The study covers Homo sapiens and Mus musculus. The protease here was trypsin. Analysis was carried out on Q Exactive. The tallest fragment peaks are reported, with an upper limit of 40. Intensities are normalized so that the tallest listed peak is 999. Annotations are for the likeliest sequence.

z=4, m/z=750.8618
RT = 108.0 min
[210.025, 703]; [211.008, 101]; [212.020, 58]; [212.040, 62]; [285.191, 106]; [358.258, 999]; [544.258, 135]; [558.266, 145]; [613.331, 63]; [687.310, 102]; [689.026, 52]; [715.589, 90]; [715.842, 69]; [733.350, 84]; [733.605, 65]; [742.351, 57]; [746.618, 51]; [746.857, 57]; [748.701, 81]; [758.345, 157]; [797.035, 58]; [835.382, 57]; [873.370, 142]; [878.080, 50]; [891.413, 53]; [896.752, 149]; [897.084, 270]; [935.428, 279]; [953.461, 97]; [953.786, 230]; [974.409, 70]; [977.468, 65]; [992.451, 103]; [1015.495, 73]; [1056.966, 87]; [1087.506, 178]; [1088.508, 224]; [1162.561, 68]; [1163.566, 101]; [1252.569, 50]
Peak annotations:
558.27: y4
687.31: y5
758.35: y6
873.37: y7
974.41: y8
935.43: y15^2+
992.45: y16^2+
1056.97: y17^2+
896.75: y22^3+
953.46: y24^3+
613.33: b7
897.08: y22^3+ 13C
Candidate sequences:
* AAGIGKDFKENPNLRDNWTDAEGYYR [0.90]
Mods: none
Calculated mass: 2999.4162 Da
Error: +0.6 ppm
Backbone bonds with an ion: 11 of 25
Precursor neutral mass: 2999.418 Da